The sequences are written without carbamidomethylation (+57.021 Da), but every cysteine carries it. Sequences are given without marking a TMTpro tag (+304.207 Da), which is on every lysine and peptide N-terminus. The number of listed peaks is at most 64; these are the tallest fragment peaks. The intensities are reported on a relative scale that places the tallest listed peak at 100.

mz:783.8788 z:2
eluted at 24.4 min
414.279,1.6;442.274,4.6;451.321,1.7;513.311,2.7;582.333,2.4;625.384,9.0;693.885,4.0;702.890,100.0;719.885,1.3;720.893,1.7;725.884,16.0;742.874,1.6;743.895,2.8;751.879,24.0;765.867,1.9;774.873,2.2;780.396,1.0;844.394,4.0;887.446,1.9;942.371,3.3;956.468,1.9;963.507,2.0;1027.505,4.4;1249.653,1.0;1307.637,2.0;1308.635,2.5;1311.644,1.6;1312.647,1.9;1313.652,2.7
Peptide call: HAS(ph)M(ox)DSSK (0.99)
Modified residues: phosphorylation on S3 and oxidation on M4
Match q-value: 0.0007
From protein: MATH and LRR domain-containing protein PFE0570w (PFE0570w, Q8I3Z1)
Position in protein: 7545-7552
Measured neutral mass: 1565.743 Da
Order not shown by the fragments: M4-D5
Interpreted peaks:
751.879  parent-CH4SO^2+
625.384  y3
442.274  b1
1027.505  y7-H3PO4
844.394  b5-H3PO4
942.371  b5
513.311  b2
582.333  b3-H3PO4
774.873  parent-H2O^2+
887.446  y5
956.468  y6-H3PO4
451.321  y1
414.279  a1

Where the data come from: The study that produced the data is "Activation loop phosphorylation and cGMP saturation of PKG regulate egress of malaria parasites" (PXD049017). The sample analysed here came from Plasmodium falciparum 3D7. For digestion, trypsin was used. Instrument and fragmentation method: Orbitrap Eclipse, CID.